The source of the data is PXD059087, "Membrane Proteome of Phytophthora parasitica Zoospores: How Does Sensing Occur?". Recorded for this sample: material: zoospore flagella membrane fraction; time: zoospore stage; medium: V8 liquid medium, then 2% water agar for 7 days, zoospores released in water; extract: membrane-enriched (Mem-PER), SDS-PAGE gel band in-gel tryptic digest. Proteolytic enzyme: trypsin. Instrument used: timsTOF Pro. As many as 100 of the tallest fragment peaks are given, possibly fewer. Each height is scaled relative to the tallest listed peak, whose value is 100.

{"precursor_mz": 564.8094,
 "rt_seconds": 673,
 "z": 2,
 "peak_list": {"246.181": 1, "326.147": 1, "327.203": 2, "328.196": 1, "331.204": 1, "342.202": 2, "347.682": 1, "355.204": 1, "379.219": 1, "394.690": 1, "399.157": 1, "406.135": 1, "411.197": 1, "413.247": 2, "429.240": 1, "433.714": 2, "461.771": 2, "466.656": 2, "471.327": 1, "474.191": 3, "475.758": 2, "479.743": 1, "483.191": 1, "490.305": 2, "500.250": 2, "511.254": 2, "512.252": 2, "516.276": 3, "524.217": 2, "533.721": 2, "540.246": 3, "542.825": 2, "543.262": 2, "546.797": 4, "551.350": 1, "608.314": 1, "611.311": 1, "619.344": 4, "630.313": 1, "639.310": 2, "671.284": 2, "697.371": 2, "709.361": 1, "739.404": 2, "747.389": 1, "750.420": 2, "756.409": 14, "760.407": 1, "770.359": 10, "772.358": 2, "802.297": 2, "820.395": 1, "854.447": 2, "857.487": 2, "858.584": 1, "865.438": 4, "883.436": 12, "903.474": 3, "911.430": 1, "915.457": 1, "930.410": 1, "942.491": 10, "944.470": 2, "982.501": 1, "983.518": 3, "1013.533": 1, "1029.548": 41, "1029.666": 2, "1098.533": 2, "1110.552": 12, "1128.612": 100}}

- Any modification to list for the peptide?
  No, there is none to report.

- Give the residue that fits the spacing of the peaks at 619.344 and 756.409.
  Between the peaks lies a gap of 137.065, matching histidine (H), for which the residue mass is 137.059.

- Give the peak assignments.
  y2 = 246.18; internal-SSVH = 411.20; y4 = 490.31; a6 = 611.31; y5 = 619.34; b6 = 639.31; y6 = 756.41; b7 = 770.36; b8 = 883.44; b9 = 982.50; y9 = 1029.55; precursor = 1128.61

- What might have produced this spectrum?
  VSSVHEMIVK
Confidence: secure

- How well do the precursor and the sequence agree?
  m/z calculated: 564.8077. Resulting error: +3.0 ppm.

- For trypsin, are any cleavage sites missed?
  Missed cleavages: none.

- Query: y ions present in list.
  y2, y4, y5, y6 and y9.